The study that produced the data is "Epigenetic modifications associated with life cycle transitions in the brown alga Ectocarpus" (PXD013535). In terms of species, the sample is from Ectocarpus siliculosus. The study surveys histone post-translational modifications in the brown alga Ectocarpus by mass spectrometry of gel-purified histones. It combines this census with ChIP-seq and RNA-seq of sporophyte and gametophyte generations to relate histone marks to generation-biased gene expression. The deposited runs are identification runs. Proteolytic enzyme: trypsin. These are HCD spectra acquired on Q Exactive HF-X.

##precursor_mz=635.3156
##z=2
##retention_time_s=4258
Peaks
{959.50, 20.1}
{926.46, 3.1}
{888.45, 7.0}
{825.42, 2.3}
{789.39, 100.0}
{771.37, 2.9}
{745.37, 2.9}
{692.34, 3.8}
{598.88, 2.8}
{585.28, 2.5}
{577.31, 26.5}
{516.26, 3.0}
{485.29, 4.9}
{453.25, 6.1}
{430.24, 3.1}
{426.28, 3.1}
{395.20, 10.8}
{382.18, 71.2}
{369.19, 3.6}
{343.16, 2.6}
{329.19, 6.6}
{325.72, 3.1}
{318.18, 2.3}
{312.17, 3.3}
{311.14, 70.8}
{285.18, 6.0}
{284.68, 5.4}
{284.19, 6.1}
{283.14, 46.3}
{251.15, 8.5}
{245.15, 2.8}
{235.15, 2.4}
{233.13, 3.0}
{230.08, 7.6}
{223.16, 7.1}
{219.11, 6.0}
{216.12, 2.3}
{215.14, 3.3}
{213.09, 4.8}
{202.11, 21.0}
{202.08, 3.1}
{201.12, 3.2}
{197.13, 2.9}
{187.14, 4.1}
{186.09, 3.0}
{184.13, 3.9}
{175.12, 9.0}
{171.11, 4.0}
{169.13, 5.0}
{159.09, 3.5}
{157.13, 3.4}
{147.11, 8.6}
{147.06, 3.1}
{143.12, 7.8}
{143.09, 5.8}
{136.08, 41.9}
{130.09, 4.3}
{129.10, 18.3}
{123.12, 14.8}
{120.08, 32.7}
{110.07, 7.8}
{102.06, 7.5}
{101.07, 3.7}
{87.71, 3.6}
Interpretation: YFAVPDFTPGR - secure
Mods: none | Chemical formula: C61H84N14O16 | Calculated monoisotopic mass: 1268.6190 Da | Cleavages seen: 8 of 10 | Protein's organism: Ectocarpus siliculosus | Residues the ladder does not order: Y1-F2, P9-G10
Fragment ions: {"imm. F": 120.08, "imm. Y": 136.08, "AV-CO internal": 143.12, "VP-CO internal": 169.13, "AV internal": 171.11, "y1": 175.12, "VP internal": 197.13, "PD internal": 213.09, "FA internal": 219.11, "a2": 283.14, "b2": 311.14, "FAV internal": 318.18, "y3": 329.19, "b3": 382.18, "y7++": 395.20, "y4": 430.24, "y5": 577.31, "y6": 692.34, "y7": 789.39, "y8": 888.45, "y9": 959.50}